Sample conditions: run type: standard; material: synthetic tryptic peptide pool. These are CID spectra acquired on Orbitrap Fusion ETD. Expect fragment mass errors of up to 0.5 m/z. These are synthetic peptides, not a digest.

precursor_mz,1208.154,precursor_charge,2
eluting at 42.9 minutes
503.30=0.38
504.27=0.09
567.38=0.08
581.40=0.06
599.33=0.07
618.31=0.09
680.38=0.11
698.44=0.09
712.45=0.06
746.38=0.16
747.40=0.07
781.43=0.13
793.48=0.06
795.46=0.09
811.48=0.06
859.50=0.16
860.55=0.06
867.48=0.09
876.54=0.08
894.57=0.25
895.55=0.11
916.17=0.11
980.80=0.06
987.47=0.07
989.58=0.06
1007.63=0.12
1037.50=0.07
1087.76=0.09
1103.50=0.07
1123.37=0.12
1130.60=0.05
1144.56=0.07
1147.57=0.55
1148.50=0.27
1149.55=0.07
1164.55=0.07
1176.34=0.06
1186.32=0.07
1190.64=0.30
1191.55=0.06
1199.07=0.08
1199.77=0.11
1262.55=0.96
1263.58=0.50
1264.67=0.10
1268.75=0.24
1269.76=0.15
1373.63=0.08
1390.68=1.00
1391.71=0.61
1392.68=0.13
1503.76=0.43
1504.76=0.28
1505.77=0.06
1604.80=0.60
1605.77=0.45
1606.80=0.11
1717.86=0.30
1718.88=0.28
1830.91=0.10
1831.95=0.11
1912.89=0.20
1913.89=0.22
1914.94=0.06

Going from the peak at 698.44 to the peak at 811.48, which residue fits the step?
They sit 113.04 apart, and that matches leucine or isoleucine (L/I) (residue mass 113.08).

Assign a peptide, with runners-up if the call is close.
1. VAATLEILTLKDC(+57.02)QIQDSQLR [99%]

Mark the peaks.
* 1390.68 = y11
* 1262.55 = y10
* 1391.71 = y11 13C
* 1604.80 = y13
* 1147.57 = y9
* 1263.58 = y10 13C
* 1605.77 = y13 13C
* 1503.76 = y12
* 503.30 = y4
* 1717.86 = y14
* 1504.76 = y12 13C
* 1718.88 = y14 13C
* 1148.50 = y9 13C
* 894.57 = b9-H2O
* 1268.75 = b12
* 1913.89 = b17 13C
* 1912.89 = b17
* 859.50 = y7
* 746.38 = y6
* 1269.76 = b12 13C
* 1123.37 = y19²⁺
* 1007.63 = b10-H2O
* 680.38 = b7-H2O
* 1831.95 = y15 13C
* 916.17 = y15²⁺
* 895.55 = b9-H2O 13C
* 1830.91 = y15
* 698.44 = b7
* 1087.76 = y18²⁺
* 504.27 = y4 13C
* 618.31 = y5
* 1199.07 = prec-H2O²⁺
* 1373.63 = y11-NH3
* 567.38 = b6-H2O
* 987.47 = y8
* 747.40 = y6 13C
* 860.55 = y7 13C
* 793.48 = b8-H2O
* 811.48 = b8
* 980.80 = y16²⁺
* 1130.60 = y9-NH3

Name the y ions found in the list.
y4, y5, y6, y7, y8, y9, y10, y11, y12, y13, y14, y15, y16, y18 and y19.

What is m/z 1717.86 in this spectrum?
The ion at m/z 1717.86 is y14, corresponding to the last 14 residues (LTLKDCQIQDSQLR), charge 1+.

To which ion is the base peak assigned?
The ion y11 accounts for m/z 1390.68: the last 11 residues (KDCQIQDSQLR), charge 1+.

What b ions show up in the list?
b7, b8, b12 and b17.